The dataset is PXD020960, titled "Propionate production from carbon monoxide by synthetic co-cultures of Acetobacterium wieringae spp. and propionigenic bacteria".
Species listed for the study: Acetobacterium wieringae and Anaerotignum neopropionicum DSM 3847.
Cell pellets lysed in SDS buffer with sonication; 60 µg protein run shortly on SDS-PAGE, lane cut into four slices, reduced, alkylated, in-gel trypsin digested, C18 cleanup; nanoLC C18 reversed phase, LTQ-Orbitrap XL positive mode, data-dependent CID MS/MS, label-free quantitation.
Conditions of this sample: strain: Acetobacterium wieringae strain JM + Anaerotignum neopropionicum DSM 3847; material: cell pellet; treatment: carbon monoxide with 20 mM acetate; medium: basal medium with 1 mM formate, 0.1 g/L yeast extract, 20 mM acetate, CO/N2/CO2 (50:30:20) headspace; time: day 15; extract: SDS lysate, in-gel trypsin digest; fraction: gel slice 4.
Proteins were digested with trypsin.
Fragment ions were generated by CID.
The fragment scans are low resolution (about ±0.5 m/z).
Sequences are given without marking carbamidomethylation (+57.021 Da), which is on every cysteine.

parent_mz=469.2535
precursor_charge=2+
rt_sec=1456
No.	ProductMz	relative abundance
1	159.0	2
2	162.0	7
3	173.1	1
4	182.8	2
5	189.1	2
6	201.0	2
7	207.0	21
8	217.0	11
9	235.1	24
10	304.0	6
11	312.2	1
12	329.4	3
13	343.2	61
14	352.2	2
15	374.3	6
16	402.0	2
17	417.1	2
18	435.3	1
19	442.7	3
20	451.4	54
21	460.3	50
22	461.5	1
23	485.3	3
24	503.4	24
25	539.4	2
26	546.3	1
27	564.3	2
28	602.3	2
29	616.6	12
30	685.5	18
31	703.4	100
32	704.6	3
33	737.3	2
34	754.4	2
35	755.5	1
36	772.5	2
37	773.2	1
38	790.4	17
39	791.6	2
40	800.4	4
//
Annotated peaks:
| m/z | ion |
|---|---|
| 374.3 | y4 |
| 503.4 | y5 +E |
| 616.6 | y6 +I |
| 703.4 | y7 +S |
| 790.4 | y8 +S |
| 235.1 | b2 +FS |
| 485.3 | y5-H2O |
| 685.5 | y7-H2O |
| 343.2 | y7-H2O²⁺ |
| 217.0 | b2-H2O |
| 304.0 | b3-H2O |
| 417.1 | b4-H2O |
| 207.0 | a2 |
| 460.3 | p-H2O²⁺ |
| 704.6 | y7 iso1 |
Best candidate: FSSIEGGLK (0.99)
Molecular formula: C42H68N10O14
Precursor error: +0.9 ppm
Matched intensity: 78%
Bond coverage: 5 of 8
From protein: Flavodoxin (CLNEO_22200, A0A136WCU3)
Residues the ladder does not order: G6-K9